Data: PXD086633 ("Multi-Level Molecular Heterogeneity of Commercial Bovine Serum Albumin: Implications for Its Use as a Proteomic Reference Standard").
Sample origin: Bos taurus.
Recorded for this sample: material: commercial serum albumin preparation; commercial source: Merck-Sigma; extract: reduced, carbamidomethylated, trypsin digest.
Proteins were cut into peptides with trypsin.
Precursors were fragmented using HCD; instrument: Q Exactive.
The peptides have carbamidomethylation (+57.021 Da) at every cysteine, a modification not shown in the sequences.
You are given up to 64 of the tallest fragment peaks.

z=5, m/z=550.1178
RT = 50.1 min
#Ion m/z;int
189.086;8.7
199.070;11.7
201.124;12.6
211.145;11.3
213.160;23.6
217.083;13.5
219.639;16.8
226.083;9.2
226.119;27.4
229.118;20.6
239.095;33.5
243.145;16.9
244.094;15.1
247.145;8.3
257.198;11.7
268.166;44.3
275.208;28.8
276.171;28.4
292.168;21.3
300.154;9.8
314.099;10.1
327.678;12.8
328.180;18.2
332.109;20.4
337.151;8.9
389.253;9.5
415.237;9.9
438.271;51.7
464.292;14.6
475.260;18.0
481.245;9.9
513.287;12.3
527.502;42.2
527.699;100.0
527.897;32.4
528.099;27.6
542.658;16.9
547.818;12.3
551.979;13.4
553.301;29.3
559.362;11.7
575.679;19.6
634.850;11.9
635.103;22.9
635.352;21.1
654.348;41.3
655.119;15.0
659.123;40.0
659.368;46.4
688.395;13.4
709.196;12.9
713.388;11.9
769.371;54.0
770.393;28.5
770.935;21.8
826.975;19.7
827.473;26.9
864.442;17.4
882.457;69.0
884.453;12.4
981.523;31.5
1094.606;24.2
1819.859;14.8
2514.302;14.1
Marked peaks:
y2 +KK: 275.208
y3 +Y: 438.271
y3²⁺: 219.639
y4 +D: 553.301
y5 +T: 654.348
y5²⁺: 327.678
y6 +D: 769.371
y7 +L: 882.457
y8 +V: 981.523
y9 +L: 1094.606
y9²⁺: 547.818
b2 +IP: 211.145
b13²⁺: 713.388
b15²⁺ +KV: 826.975
y2-H2O: 257.198
y7-H2O: 864.442
PAV internal: 268.166
IDA internal: 300.154
DTD-H2O internal: 314.099
DTD internal: 332.109
FKI internal: 389.253
PAVF internal: 415.237
b15²⁺ 13C: 827.473
Best match: IPAVFKIDALNENKVLVLDTDYKK
Assignment confidence: very likely, 90%
PTMs: none; Chemical formula: C127H208N30O37; Cleavages seen: 10 of 23; Precursor neutral mass: 2745.553 Da; Order taken from the database: I1-P2, A3-N13, K14-V15